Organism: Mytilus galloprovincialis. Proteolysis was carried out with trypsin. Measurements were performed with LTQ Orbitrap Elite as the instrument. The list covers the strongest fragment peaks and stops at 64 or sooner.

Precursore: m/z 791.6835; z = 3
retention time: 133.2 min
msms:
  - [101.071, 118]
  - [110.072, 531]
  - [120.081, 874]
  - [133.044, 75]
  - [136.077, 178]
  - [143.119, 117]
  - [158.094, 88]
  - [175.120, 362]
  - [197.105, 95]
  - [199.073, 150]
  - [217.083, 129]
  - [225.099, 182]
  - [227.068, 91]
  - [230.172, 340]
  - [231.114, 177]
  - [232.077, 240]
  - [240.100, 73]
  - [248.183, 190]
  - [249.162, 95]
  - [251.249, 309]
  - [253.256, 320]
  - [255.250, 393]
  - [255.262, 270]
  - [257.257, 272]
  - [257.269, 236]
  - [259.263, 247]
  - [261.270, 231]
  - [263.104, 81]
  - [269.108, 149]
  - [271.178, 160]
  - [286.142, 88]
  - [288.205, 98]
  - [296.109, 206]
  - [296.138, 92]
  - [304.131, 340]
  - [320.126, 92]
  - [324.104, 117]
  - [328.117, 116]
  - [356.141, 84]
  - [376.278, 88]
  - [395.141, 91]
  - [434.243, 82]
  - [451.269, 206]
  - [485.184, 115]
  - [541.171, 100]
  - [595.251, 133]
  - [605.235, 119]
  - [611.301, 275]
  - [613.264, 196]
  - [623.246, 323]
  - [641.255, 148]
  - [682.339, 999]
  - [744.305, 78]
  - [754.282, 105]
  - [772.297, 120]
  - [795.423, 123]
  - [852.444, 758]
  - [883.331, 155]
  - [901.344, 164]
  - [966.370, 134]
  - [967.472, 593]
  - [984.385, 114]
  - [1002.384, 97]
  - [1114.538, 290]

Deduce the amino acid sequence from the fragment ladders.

The precursor, m/z 791.6835 with charge state 3+, has neutral mass 2372.029 Da.

With water plus a proton (19.018) as the starting point, the y ladder from the C-terminus reads:
y1 175.120: +156.102 = R
y2 288.205: +113.085 = L/I
y3 451.269: +163.064 = Y
y4 611.301: +160.032 = C(+57.02)
y5 682.339: +71.038 = A
y6 795.423: +113.084 = L/I
y7 852.444: +57.021 = G
y8 967.472: +115.028 = D
y9 1114.538: +147.066 = F
Difference between MH+ and the last y ion: 1258.50 = a gap of unknown composition

b ladder as read from the N-terminus, with a proton (1.007) as the base:
b? 641.255: +640.248 = a gap of unknown composition
b? 772.297: +131.042 = M
b? 901.344: +129.047 = E
b? 1002.384: +101.040 = T

Across the two ladders, b 1002.384 to the complement of y 1114.538: 257.12 = a gap that could be A + W

So far the sequence reads <640.248>MET<257.12>FDGLAC[Carbamidomethyl]YLR, with masses in place of the unread parts. Leu and Ile weigh the same, so both are written L.

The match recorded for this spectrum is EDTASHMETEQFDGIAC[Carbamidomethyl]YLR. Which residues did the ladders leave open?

640.248 Da is EDTASH, whose residues add up to 640.245.
257.12 Da is EQ, whose residues add up to 257.101.
The whole peptide comes to 2372.005 Da, against 2372.029 measured.

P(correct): 0.99
Marked peaks: 682.339 = y5; 120.081 = F immonium; 852.444 = y7; 967.472 = y8; 110.072 = H immonium; 175.120 = y1; 623.246 = b6-H2O; 1114.538 = y9; 611.301 = y4; 232.077 = internal AC[Carbamidomethyl]; 451.269 = y3; 296.109 = internal C[Carbamidomethyl]Y-CO; 613.264 = a6; 225.099 = internal SH; 136.077 = Y immonium; 901.344 = b8; 271.178 = y2-NH3; 883.331 = b8-H2O; 269.108 = internal HM; 641.255 = b6; 217.083 = a2; 795.423 = y6; 772.297 = b7; 101.071 = Q immonium; 324.104 = internal C[Carbamidomethyl]Y; 328.117 = b3-H2O; 485.184 = internal SHME; 984.385 = b9-H2O; 754.282 = b7-H2O; 288.205 = y2; 1002.384 = b9; 197.105 = internal SH-CO; 320.126 = internal FDG; 296.138 = internal ASH; 227.068 = b2-H2O; 395.141 = internal AC[Carbamidomethyl]Y; 158.094 = y1-NH3; 286.142 = internal DGI; 356.141 = internal SHM; 434.243 = y3-NH3; 263.104 = internal FD; 744.305 = a7; 133.044 = C(cam) immonium